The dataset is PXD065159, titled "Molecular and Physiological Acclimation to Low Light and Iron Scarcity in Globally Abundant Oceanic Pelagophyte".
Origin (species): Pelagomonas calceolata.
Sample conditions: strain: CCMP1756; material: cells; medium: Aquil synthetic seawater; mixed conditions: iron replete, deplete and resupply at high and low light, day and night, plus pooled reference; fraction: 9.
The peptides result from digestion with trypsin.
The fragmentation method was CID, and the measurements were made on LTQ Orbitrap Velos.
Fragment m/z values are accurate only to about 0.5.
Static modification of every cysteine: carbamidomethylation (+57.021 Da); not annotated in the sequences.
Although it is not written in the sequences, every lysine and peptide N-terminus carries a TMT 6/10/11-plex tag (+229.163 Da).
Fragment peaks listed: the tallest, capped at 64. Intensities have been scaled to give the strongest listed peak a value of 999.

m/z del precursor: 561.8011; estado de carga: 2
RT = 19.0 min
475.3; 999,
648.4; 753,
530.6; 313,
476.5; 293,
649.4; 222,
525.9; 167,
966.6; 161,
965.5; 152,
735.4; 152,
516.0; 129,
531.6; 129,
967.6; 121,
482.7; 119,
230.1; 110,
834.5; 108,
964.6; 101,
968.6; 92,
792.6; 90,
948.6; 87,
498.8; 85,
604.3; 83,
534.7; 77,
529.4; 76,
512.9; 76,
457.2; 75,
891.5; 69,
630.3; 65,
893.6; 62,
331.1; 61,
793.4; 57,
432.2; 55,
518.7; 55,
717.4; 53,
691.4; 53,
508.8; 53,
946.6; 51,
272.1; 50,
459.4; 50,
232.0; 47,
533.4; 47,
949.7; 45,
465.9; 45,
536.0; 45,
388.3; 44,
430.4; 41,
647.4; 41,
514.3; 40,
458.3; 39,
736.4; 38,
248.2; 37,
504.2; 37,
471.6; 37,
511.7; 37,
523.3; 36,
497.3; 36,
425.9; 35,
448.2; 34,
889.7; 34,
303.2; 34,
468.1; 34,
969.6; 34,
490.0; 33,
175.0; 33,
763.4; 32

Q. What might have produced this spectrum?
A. {"TTTDSVGGR": 0.99}

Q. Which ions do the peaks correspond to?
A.
303.2 a1
388.3 y4
475.3 y5
533.4 b3
648.4 b4
649.4 b4 isotope
691.4 y7
717.4 b5-18
735.4 b5
736.4 b5 isotope
792.6 y8
834.5 b6
891.5 b7
948.6 b8
949.7 b8 isotope

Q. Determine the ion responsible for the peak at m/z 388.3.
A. At m/z 388.3: y4, corresponding to the last 4 residues (VGGR), charge 1+.

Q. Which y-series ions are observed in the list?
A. y4, y5, y7 and y8.

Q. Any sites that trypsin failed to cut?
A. No.

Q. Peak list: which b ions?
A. b3, b4, b5, b6, b7 and b8.